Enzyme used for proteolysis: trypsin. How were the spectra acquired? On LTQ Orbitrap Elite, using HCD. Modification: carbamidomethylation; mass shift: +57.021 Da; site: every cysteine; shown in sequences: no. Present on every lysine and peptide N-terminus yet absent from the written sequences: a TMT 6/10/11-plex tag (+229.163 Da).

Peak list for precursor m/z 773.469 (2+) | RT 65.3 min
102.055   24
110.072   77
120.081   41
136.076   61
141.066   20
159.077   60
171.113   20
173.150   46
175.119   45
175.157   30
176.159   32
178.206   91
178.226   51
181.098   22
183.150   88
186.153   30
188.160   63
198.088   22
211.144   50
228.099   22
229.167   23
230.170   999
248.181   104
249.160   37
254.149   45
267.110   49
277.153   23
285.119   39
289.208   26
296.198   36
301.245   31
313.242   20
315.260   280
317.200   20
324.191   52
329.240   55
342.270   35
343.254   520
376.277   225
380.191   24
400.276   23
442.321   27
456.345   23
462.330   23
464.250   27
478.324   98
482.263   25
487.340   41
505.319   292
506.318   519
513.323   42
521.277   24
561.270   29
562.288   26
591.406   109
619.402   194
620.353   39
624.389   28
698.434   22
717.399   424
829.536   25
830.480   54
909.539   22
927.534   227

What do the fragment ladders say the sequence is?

Neutral precursor mass: 1544.923 Da, from m/z 773.469 at charge 2+.

y series, read from the C-terminus, starting from water plus a proton (19.018):
y1 376.277: +357.259 = K(+229.16)
y2 505.319: +129.042 = E
y4 717.399: +212.080 = a gap (could be D + P, in either order)
y5 830.480: +113.081 = L/I
y6 927.534: +97.054 = P
MH+ - last y ion: 618.40 = an unassigned stretch

Starting from a proton (1.007), the b series reads from the N-terminus:
b1 343.254: +342.247 = L/I with the terminal +229.16
b2 506.318: +163.064 = Y
b3 619.402: +113.084 = L/I
b5 829.536: +210.134 = a gap (could be L/I + P, in either order)

What the steps support is LYLPL[212.080 Da]EK; they leave the rest open. Each L may be isoleucine.

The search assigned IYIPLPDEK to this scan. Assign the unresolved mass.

Gap 212.080 -> PD (212.080)
The whole peptide comes to 1544.922 Da, against 1544.923 measured.

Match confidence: confident, 99%
Fragment assignments: {"102.055": "imm. E", "136.076": "imm. Y", "183.150": "internal IP-CO", "211.144": "internal IP", "230.170": "intact tag", "249.160": "internal YI-CO", "277.153": "internal YI", "315.260": "a1", "343.254": "b1", "376.277": "y1", "478.324": "a2", "505.319": "y2", "506.318": "b2", "591.406": "a3", "619.402": "b3", "717.399": "y4", "829.536": "b5", "830.480": "y5", "927.534": "y6"}